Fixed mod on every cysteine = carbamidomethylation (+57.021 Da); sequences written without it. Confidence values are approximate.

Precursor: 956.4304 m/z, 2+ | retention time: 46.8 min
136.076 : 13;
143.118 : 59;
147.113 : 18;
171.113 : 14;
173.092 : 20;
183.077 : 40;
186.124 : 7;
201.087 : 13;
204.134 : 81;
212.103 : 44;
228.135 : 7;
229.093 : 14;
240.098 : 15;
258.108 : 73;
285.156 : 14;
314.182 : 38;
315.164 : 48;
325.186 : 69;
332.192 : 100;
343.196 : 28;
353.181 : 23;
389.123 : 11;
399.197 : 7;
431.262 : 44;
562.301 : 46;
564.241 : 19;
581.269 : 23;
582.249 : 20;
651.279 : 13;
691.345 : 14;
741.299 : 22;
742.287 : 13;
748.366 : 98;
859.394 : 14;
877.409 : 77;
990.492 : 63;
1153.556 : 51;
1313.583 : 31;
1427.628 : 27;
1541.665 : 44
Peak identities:
136.076 imm Y
143.118 int(GI-CO)
147.113 y1
171.113 int(GI)
173.092 a2
183.077 b2-H2O
186.124 y2-H2O
201.087 b2
204.134 y2
228.135 int(IN)
229.093 int(NN)
240.098 b3-H2O
258.108 b3
285.156 int(GIN)
314.182 y3-H2O
315.164 y3-NH3
332.192 y3
353.181 b4-H2O
389.123 int(NNC)
399.197 int(GINN)
431.262 y4
562.301 y5
581.269 b6-H2O
582.249 b6-NH3
691.345 y6
741.299 b7-H2O
742.287 b7-NH3
748.366 y7
859.394 y8-H2O
877.409 y8
990.492 y9
1153.556 y10
1313.583 y11
1427.628 y12
1541.665 y13
Candidate: EAGINNCYLEGEMVQGK
ID confidence: high, 99%
Competing matches: none close
Theoretical neutral mass: 1910.8502 Da | Explained intensity: 87% | Cleavages seen: 15 of 16 | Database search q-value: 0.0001 | From protein: ATP-dependent RNA helicase SrmB (srmB, P21507) | Residues whose order the peaks leave open: E1-A2

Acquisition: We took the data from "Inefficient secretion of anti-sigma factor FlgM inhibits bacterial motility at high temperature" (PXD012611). Source organism: Escherichia coli. SLS lysis with heat and sonication, reduction, alkylation, trypsin digestion, C18 cleanup; pooled peptides split into 6 high-pH fractions for library; nanoLC C18 on Q Exactive Plus, DDA top10 for library, DIA 19 windows for samples. Recorded for this sample: run type: fraction series; material: cells; pool: peptides of all growth temperatures (37°C and 42°C); extract: high pH reversed-phase peptide fraction. The digestion used trypsin.